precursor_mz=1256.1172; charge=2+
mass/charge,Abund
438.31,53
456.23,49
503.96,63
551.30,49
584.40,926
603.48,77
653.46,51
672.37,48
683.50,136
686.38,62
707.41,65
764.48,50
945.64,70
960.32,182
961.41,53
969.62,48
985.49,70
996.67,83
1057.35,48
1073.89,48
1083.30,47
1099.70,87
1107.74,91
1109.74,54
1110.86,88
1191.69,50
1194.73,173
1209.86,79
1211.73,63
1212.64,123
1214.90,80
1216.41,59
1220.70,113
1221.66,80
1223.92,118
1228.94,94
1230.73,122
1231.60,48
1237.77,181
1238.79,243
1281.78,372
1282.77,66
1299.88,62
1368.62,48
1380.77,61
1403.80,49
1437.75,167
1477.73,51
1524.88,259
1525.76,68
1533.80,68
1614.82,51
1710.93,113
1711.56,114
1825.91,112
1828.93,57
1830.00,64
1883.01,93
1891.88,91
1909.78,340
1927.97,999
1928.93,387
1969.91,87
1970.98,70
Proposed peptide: VTIIDSGN(+0.98)GESGVSSM(+15.99)GGYVPGVLAK - probable, 95%
Elemental formula: C107H175N27O40S
Calculated mass: 2510.2210 Da
Mass error: -0.5 ppm
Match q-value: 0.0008
Source protein: Flotillin (SAMN02745229_00320, A0A1M5QHN4)
Location: 429-454
Order not fixed by the main ion series: V1-I3, I4-D5, G9-E10, M16-Y19, P21-K26
Fragment ions: y6 = 584.40, y7 = 683.50, b7 = 686.38, b10-H2O = 969.62, y21++ = 985.49, y23++ = 1099.70, y11 = 1107.74, y12 = 1194.73, b13-H2O = 1212.64, b13 = 1230.73, b13 isotope = 1231.60, y13 = 1281.78, y13 isotope = 1282.77, y14 = 1380.77, y15 = 1437.75, y16 = 1524.88, y16 isotope = 1525.76, b16-H2O = 1533.80, y18 = 1710.93, y19 = 1825.91, b19 = 1828.93, b19 isotope = 1830.00, y20 = 1883.01, b20 = 1927.97, b20 isotope = 1928.93, y21 = 1969.91, y21 isotope = 1970.98

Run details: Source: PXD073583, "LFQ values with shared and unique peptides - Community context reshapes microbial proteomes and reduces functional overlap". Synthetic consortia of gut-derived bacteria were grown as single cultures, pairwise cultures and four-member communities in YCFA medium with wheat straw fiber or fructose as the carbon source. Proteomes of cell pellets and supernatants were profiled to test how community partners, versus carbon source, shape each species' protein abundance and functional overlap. The sample: medium: YCFA medium. Proteins were proteolysed with trypsin. Frag. method: CID. Expect fragment mass errors of up to 0.5 m/z.